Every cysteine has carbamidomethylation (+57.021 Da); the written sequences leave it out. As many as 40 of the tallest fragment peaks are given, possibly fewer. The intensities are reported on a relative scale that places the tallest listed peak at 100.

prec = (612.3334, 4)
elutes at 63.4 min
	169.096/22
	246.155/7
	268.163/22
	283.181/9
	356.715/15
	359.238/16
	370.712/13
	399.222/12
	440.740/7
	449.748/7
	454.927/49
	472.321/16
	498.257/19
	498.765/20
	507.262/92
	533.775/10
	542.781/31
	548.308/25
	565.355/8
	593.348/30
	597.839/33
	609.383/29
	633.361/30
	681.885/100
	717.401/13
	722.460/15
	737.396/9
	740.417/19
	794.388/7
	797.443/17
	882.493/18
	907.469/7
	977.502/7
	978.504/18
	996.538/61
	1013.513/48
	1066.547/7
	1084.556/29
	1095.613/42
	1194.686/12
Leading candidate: HRVSLFGTDAPAVVNCLHILAR - 99%
PTMs: only the fixed ones; Formula: C108H176N34O29S; Theoretical neutral mass: 2445.3063 Da; Error: -0.7 ppm; Cleavages seen: 16 of 21; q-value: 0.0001; Source protein: Ryanodine receptor 1 (Ryr1, E9PZQ0); Taxon: Mus musculus; Residues the ladder does not order: H1-L5, A21-R22
Explained peaks:
	169.096/22 int. AP
	246.155/7 y2
	268.163/22 int. PAV
	283.181/9 none
	356.715/15 none
	359.238/16 y3
	370.712/13 b6 2+
	399.222/12 b7 2+
	440.740/7 b8-H2O 2+
	449.748/7 b8 2+
	454.927/49 y12 3+
	472.321/16 y4
	498.257/19 b9-H2O 2+
	498.765/20 y8 2+
	507.262/92 b9 2+
	533.775/10 b10-H2O 2+
	542.781/31 b10 2+
	548.308/25 y9 2+
	565.355/8 a5
	593.348/30 b5
	597.839/33 y10 2+
	609.383/29 y5
	633.361/30 y11 2+
	681.885/100 y12 2+
	717.401/13 y13 2+
	722.460/15 y6
	737.396/9 none
	740.417/19 b6
	794.388/7 none
	797.443/17 b7
	882.493/18 y7
	907.469/7 none
	977.502/7 none
	978.504/18 none
	996.538/61 y8
	1013.513/48 b9
	1066.547/7 b10-H2O
	1084.556/29 b10
	1095.613/42 y9
	1194.686/12 y10

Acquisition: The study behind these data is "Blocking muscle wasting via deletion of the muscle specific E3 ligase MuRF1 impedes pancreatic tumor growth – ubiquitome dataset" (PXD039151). Species of origin: Mus musculus. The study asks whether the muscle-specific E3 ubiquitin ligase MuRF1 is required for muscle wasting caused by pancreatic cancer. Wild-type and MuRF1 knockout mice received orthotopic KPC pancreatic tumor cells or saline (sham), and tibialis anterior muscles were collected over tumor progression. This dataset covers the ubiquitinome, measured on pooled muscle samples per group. Recorded for this sample: material: tibialis anterior muscle (pooled); extract: diGly (K-ε-GG) ubiquitin remnant peptide enrichment. Proteolysis: trypsin. Which instrument and fragmentation? Orbitrap Fusion Lumos and HCD.